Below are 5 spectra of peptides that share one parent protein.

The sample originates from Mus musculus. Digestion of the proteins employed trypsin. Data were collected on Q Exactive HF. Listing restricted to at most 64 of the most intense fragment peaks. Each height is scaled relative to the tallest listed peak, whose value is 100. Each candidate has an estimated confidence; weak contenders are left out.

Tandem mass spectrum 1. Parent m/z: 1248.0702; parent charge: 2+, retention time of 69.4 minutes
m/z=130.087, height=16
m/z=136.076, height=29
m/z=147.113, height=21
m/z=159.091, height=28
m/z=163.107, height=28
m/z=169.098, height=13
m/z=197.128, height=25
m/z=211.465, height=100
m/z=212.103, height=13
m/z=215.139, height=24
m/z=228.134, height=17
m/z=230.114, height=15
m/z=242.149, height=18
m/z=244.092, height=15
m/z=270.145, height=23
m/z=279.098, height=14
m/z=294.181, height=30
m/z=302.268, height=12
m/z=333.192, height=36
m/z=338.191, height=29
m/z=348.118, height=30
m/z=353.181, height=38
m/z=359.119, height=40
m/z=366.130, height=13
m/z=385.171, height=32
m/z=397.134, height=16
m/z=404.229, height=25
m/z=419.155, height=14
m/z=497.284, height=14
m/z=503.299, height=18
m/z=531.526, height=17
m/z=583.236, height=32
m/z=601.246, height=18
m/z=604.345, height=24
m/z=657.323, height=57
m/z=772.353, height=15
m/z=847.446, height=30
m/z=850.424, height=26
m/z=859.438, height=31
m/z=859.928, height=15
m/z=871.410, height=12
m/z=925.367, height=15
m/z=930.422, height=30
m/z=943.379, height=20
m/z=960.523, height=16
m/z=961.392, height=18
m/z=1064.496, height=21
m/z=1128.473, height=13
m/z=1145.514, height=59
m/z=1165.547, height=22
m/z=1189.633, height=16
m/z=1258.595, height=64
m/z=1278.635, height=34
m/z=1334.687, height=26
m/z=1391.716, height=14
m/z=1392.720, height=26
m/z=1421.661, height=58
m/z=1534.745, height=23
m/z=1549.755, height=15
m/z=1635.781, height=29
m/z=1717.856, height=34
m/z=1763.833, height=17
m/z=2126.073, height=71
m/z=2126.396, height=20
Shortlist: {"EIQDDMQTLYINTASDSFEFK": "99%"}
Peak assignments:
m/z=130.087, height=16, ion=y1-NH3
m/z=136.076, height=29, ion=Imm-Y
m/z=147.113, height=21, ion=y1
m/z=159.091, height=28, ion=n/a
m/z=163.107, height=28, ion=n/a
m/z=169.098, height=13, ion=n/a
m/z=197.128, height=25, ion=n/a
m/z=211.465, height=100, ion=n/a
m/z=212.103, height=13, ion=n/a
m/z=215.139, height=24, ion=a2
m/z=228.134, height=17, ion=n/a
m/z=230.114, height=15, ion=n/a
m/z=242.149, height=18, ion=n/a
m/z=244.092, height=15, ion=n/a
m/z=270.145, height=23, ion=n/a
m/z=279.098, height=14, ion=n/a
m/z=294.181, height=30, ion=y2
m/z=302.268, height=12, ion=n/a
m/z=333.192, height=36, ion=n/a
m/z=338.191, height=29, ion=n/a
m/z=348.118, height=30, ion=n/a
m/z=353.181, height=38, ion=b3-H2O
m/z=359.119, height=40, ion=int(QDD)
m/z=366.130, height=13, ion=n/a
m/z=385.171, height=32, ion=n/a
m/z=397.134, height=16, ion=n/a
m/z=404.229, height=25, ion=n/a
m/z=419.155, height=14, ion=n/a
m/z=497.284, height=14, ion=n/a
m/z=503.299, height=18, ion=n/a
m/z=531.526, height=17, ion=n/a
m/z=583.236, height=32, ion=b5-H2O
m/z=601.246, height=18, ion=b5
m/z=604.345, height=24, ion=n/a
m/z=657.323, height=57, ion=y5
m/z=772.353, height=15, ion=y6
m/z=847.446, height=30, ion=n/a
m/z=850.424, height=26, ion=n/a
m/z=859.438, height=31, ion=n/a
m/z=859.928, height=15, ion=n/a
m/z=871.410, height=12, ion=n/a
m/z=925.367, height=15, ion=n/a
m/z=930.422, height=30, ion=y8
m/z=943.379, height=20, ion=b8-H2O
m/z=960.523, height=16, ion=n/a
m/z=961.392, height=18, ion=b8
m/z=1064.496, height=21, ion=n/a
m/z=1128.473, height=13, ion=y10-NH3
m/z=1145.514, height=59, ion=y10
m/z=1165.547, height=22, ion=n/a
m/z=1189.633, height=16, ion=n/a
m/z=1258.595, height=64, ion=y11
m/z=1278.635, height=34, ion=n/a
m/z=1334.687, height=26, ion=n/a
m/z=1391.716, height=14, ion=n/a
m/z=1392.720, height=26, ion=n/a
m/z=1421.661, height=58, ion=y12
m/z=1534.745, height=23, ion=y13
m/z=1549.755, height=15, ion=n/a
m/z=1635.781, height=29, ion=y14
m/z=1717.856, height=34, ion=n/a
m/z=1763.833, height=17, ion=y15
m/z=2126.073, height=71, ion=n/a
m/z=2126.396, height=20, ion=n/a

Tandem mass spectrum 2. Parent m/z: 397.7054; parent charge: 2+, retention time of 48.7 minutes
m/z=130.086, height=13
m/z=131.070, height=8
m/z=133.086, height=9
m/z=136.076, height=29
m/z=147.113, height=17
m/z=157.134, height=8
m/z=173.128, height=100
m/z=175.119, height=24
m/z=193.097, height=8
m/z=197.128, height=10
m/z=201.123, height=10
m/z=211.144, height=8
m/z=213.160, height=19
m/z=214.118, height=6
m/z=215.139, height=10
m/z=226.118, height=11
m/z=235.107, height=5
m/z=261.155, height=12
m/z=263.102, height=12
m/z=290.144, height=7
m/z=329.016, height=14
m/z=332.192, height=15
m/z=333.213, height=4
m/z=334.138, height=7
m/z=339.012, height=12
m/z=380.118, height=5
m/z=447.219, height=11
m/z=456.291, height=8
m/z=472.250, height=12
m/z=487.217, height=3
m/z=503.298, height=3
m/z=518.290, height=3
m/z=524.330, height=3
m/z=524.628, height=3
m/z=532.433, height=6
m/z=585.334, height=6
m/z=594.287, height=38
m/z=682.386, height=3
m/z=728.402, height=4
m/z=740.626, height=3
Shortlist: {"SLFDANK": "99%"}
Peak assignments:
m/z=130.086, height=13, ion=y1-NH3
m/z=131.070, height=8, ion=n/a
m/z=133.086, height=9, ion=n/a
m/z=136.076, height=29, ion=n/a
m/z=147.113, height=17, ion=y1
m/z=157.134, height=8, ion=n/a
m/z=173.128, height=100, ion=a2
m/z=175.119, height=24, ion=n/a
m/z=193.097, height=8, ion=n/a
m/z=197.128, height=10, ion=n/a
m/z=201.123, height=10, ion=b2
m/z=211.144, height=8, ion=n/a
m/z=213.160, height=19, ion=n/a
m/z=214.118, height=6, ion=n/a
m/z=215.139, height=10, ion=n/a
m/z=226.118, height=11, ion=n/a
m/z=235.107, height=5, ion=int(FD-CO)
m/z=261.155, height=12, ion=y2
m/z=263.102, height=12, ion=int(FD)
m/z=290.144, height=7, ion=n/a
m/z=329.016, height=14, ion=n/a
m/z=332.192, height=15, ion=y3
m/z=333.213, height=4, ion=n/a
m/z=334.138, height=7, ion=int(FDA)
m/z=339.012, height=12, ion=n/a
m/z=380.118, height=5, ion=n/a
m/z=447.219, height=11, ion=y4
m/z=456.291, height=8, ion=n/a
m/z=472.250, height=12, ion=n/a
m/z=487.217, height=3, ion=n/a
m/z=503.298, height=3, ion=n/a
m/z=518.290, height=3, ion=n/a
m/z=524.330, height=3, ion=n/a
m/z=524.628, height=3, ion=n/a
m/z=532.433, height=6, ion=n/a
m/z=585.334, height=6, ion=n/a
m/z=594.287, height=38, ion=y5
m/z=682.386, height=3, ion=n/a
m/z=728.402, height=4, ion=n/a
m/z=740.626, height=3, ion=n/a

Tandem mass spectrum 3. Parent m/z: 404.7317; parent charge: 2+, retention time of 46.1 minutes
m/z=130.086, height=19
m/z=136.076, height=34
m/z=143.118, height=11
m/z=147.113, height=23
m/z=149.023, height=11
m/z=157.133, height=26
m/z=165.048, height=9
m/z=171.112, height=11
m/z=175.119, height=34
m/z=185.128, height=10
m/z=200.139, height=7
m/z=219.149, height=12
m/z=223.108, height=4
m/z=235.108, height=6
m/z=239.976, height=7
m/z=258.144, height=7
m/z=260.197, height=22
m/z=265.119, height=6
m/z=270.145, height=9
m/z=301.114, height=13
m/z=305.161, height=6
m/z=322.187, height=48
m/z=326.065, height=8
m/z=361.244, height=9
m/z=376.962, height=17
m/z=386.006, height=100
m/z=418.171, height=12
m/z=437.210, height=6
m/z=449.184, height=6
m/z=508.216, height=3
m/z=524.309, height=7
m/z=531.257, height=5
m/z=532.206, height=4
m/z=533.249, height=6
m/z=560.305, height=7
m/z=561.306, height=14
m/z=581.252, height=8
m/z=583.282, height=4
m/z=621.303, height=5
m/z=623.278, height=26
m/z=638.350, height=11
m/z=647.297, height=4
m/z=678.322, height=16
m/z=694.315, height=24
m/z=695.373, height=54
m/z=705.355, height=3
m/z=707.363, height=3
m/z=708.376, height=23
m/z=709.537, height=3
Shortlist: {"LGNYTLK": "99%"}
Peak assignments:
m/z=130.086, height=19, ion=y1-NH3
m/z=136.076, height=34, ion=Imm-Y
m/z=143.118, height=11, ion=a2
m/z=147.113, height=23, ion=y1
m/z=149.023, height=11, ion=n/a
m/z=157.133, height=26, ion=n/a
m/z=165.048, height=9, ion=n/a
m/z=171.112, height=11, ion=b2
m/z=175.119, height=34, ion=n/a
m/z=185.128, height=10, ion=n/a
m/z=200.139, height=7, ion=n/a
m/z=219.149, height=12, ion=n/a
m/z=223.108, height=4, ion=n/a
m/z=235.108, height=6, ion=n/a
m/z=239.976, height=7, ion=n/a
m/z=258.144, height=7, ion=n/a
m/z=260.197, height=22, ion=y2
m/z=265.119, height=6, ion=n/a
m/z=270.145, height=9, ion=n/a
m/z=301.114, height=13, ion=n/a
m/z=305.161, height=6, ion=n/a
m/z=322.187, height=48, ion=n/a
m/z=326.065, height=8, ion=n/a
m/z=361.244, height=9, ion=y3
m/z=376.962, height=17, ion=n/a
m/z=386.006, height=100, ion=n/a
m/z=418.171, height=12, ion=n/a
m/z=437.210, height=6, ion=n/a
m/z=449.184, height=6, ion=n/a
m/z=508.216, height=3, ion=n/a
m/z=524.309, height=7, ion=y4
m/z=531.257, height=5, ion=b5-H2O
m/z=532.206, height=4, ion=n/a
m/z=533.249, height=6, ion=n/a
m/z=560.305, height=7, ion=n/a
m/z=561.306, height=14, ion=n/a
m/z=581.252, height=8, ion=n/a
m/z=583.282, height=4, ion=n/a
m/z=621.303, height=5, ion=n/a
m/z=623.278, height=26, ion=n/a
m/z=638.350, height=11, ion=y5
m/z=647.297, height=4, ion=n/a
m/z=678.322, height=16, ion=n/a
m/z=694.315, height=24, ion=n/a
m/z=695.373, height=54, ion=y6
m/z=705.355, height=3, ion=n/a
m/z=707.363, height=3, ion=n/a
m/z=708.376, height=23, ion=n/a
m/z=709.537, height=3, ion=n/a

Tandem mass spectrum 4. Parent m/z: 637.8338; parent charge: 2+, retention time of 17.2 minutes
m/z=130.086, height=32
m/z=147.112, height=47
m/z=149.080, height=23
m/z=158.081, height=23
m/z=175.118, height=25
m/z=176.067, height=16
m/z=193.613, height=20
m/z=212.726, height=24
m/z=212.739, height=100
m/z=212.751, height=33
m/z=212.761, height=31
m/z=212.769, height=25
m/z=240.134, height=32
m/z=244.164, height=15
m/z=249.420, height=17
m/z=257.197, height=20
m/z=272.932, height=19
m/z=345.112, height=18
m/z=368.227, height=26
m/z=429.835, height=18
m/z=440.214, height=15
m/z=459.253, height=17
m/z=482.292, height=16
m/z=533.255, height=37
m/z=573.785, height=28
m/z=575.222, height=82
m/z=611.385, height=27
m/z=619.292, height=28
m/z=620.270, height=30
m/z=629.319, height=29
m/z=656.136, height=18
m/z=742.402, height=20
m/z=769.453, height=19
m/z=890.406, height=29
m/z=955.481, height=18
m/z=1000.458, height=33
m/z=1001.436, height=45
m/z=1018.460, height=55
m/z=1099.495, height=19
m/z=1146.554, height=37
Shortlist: {"KKQELDEQEK": "99%"}
Peak assignments:
m/z=130.086, height=32, ion=y1-NH3
m/z=147.112, height=47, ion=y1
m/z=149.080, height=23, ion=n/a
m/z=158.081, height=23, ion=n/a
m/z=175.118, height=25, ion=n/a
m/z=176.067, height=16, ion=n/a
m/z=193.613, height=20, ion=n/a
m/z=212.726, height=24, ion=n/a
m/z=212.739, height=100, ion=n/a
m/z=212.751, height=33, ion=n/a
m/z=212.761, height=31, ion=n/a
m/z=212.769, height=25, ion=n/a
m/z=240.134, height=32, ion=n/a
m/z=244.164, height=15, ion=n/a
m/z=249.420, height=17, ion=n/a
m/z=257.197, height=20, ion=b2
m/z=272.932, height=19, ion=n/a
m/z=345.112, height=18, ion=n/a
m/z=368.227, height=26, ion=b3-NH3
m/z=429.835, height=18, ion=n/a
m/z=440.214, height=15, ion=n/a
m/z=459.253, height=17, ion=n/a
m/z=482.292, height=16, ion=n/a
m/z=533.255, height=37, ion=y4
m/z=573.785, height=28, ion=y9++
m/z=575.222, height=82, ion=n/a
m/z=611.385, height=27, ion=n/a
m/z=619.292, height=28, ion=n/a
m/z=620.270, height=30, ion=n/a
m/z=629.319, height=29, ion=precursor-NH3++
m/z=656.136, height=18, ion=n/a
m/z=742.402, height=20, ion=b6
m/z=769.453, height=19, ion=n/a
m/z=890.406, height=29, ion=y7
m/z=955.481, height=18, ion=n/a
m/z=1000.458, height=33, ion=y8-H2O
m/z=1001.436, height=45, ion=y8-NH3
m/z=1018.460, height=55, ion=y8
m/z=1099.495, height=19, ion=n/a
m/z=1146.554, height=37, ion=y9

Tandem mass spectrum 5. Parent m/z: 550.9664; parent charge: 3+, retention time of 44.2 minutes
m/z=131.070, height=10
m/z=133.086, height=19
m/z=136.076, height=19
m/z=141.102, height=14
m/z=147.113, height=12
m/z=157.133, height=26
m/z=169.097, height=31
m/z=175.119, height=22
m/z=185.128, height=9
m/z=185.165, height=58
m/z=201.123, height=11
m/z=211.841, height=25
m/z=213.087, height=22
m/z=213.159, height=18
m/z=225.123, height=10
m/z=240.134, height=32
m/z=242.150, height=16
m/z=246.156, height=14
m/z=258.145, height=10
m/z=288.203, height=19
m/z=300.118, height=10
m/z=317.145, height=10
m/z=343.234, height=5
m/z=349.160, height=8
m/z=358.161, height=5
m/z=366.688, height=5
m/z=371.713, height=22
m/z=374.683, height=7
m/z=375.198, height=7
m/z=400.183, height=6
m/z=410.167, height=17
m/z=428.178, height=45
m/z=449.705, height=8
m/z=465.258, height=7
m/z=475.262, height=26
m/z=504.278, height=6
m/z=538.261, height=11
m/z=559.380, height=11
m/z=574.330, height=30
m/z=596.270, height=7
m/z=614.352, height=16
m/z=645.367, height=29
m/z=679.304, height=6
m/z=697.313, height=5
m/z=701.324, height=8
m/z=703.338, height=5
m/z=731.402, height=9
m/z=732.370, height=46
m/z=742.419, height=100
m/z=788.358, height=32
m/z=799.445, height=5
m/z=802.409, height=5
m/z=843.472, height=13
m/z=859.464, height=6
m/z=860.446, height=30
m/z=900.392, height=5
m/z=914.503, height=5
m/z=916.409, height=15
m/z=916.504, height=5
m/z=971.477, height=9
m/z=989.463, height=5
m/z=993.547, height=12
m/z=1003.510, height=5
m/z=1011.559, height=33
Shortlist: {"LVPDSQPATPAVSNVR": "99%"}
Peak assignments:
m/z=131.070, height=10, ion=n/a
m/z=133.086, height=19, ion=n/a
m/z=136.076, height=19, ion=n/a
m/z=141.102, height=14, ion=n/a
m/z=147.113, height=12, ion=n/a
m/z=157.133, height=26, ion=n/a
m/z=169.097, height=31, ion=n/a
m/z=175.119, height=22, ion=y1
m/z=185.128, height=9, ion=n/a
m/z=185.165, height=58, ion=a2
m/z=201.123, height=11, ion=n/a
m/z=211.841, height=25, ion=n/a
m/z=213.087, height=22, ion=n/a
m/z=213.159, height=18, ion=b2
m/z=225.123, height=10, ion=n/a
m/z=240.134, height=32, ion=int(AVS-H2O)
m/z=242.150, height=16, ion=n/a
m/z=246.156, height=14, ion=n/a
m/z=258.145, height=10, ion=int(AVS)
m/z=288.203, height=19, ion=n/a
m/z=300.118, height=10, ion=int(PDS)
m/z=317.145, height=10, ion=n/a
m/z=343.234, height=5, ion=n/a
m/z=349.160, height=8, ion=n/a
m/z=358.161, height=5, ion=n/a
m/z=366.688, height=5, ion=n/a
m/z=371.713, height=22, ion=y7++
m/z=374.683, height=7, ion=n/a
m/z=375.198, height=7, ion=n/a
m/z=400.183, height=6, ion=n/a
m/z=410.167, height=17, ion=n/a
m/z=428.178, height=45, ion=int(PDSQ)
m/z=449.705, height=8, ion=n/a
m/z=465.258, height=7, ion=n/a
m/z=475.262, height=26, ion=y4
m/z=504.278, height=6, ion=n/a
m/z=538.261, height=11, ion=n/a
m/z=559.380, height=11, ion=n/a
m/z=574.330, height=30, ion=y5
m/z=596.270, height=7, ion=int(PDSQPA)
m/z=614.352, height=16, ion=n/a
m/z=645.367, height=29, ion=y6
m/z=679.304, height=6, ion=n/a
m/z=697.313, height=5, ion=n/a
m/z=701.324, height=8, ion=n/a
m/z=703.338, height=5, ion=n/a
m/z=731.402, height=9, ion=n/a
m/z=732.370, height=46, ion=n/a
m/z=742.419, height=100, ion=y7
m/z=788.358, height=32, ion=n/a
m/z=799.445, height=5, ion=n/a
m/z=802.409, height=5, ion=n/a
m/z=843.472, height=13, ion=y8
m/z=859.464, height=6, ion=n/a
m/z=860.446, height=30, ion=n/a
m/z=900.392, height=5, ion=n/a
m/z=914.503, height=5, ion=y9
m/z=916.409, height=15, ion=n/a
m/z=916.504, height=5, ion=n/a
m/z=971.477, height=9, ion=n/a
m/z=989.463, height=5, ion=n/a
m/z=993.547, height=12, ion=y10-H2O
m/z=1003.510, height=5, ion=n/a
m/z=1011.559, height=33, ion=y10

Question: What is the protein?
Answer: Structural maintenance of chromosomes flexible hinge domain-containing protein 1 (Smchd1, Q6P5D8).